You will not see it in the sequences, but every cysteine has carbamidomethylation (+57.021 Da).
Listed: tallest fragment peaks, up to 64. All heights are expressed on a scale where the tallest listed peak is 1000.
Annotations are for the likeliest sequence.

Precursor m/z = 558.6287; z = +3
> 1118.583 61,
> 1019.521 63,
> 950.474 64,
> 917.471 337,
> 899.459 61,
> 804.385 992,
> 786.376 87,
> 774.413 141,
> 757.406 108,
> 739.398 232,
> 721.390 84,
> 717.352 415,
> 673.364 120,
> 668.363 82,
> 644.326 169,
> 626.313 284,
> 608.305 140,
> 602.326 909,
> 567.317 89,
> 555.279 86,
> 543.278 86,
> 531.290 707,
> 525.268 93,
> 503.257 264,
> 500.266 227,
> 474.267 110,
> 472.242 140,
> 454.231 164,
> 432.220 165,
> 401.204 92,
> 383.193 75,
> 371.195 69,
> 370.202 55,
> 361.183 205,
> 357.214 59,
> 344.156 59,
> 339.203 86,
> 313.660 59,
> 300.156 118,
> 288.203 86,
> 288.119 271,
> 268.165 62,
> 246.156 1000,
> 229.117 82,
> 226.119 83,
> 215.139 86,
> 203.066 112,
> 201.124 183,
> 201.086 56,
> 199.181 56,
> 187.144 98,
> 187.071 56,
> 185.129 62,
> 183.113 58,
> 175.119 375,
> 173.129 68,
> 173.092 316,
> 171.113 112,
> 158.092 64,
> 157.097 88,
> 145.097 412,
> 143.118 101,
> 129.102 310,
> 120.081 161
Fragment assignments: 175.119 y1 | 246.156 y2 | 361.183 y3 | 474.267 y4 | 531.290 y5 | 602.326 y6 | 717.352 y7 | 804.385 y8 | 917.471 y9 | 173.092 b2 | 288.119 b3 | 401.204 b4 | 472.242 b5 | 543.278 b6 | 644.326 b7 | 757.406 b8 | 158.092 y1-NH3 | 344.156 y3-NH3 | 786.376 y8-H2O | 899.459 y9-H2O | 383.193 b4-H2O | 454.231 b5-H2O | 525.268 b6-H2O | 626.313 b7-H2O | 739.398 b8-H2O | 145.097 a2 | 143.118 internal GL-CO | 171.113 internal GL | 173.129 internal LS-CO | 183.113 internal LS-H2O | 185.129 internal LA | 187.071 internal AD | 187.144 internal TL-CO | 201.124 internal LS | 203.066 internal SD | 215.139 internal TL | 229.117 internal DL | 300.156 internal ADL | 357.214 internal LAAT | 371.195 internal ADLA
First choice: TADLAATLLSDAGLDAR [very high, 99%]
Modifications: none
Monoisotopic mass: 1672.8632 Da
Precursor error: +0.7 ppm
Explained intensity: 77%
Cleavages seen: 15 of 16
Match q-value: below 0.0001
Organism: Frankia alni
Observed mass: 1672.864 Da
Stretches of unproven order: T1-A2

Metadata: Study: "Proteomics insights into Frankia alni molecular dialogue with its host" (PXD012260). Organism of origin: Frankia alni ACN14a. Conditions of this sample: strain: ACN14a. Protein cleavage by trypsin. What were the spectra measured on? Q Exactive.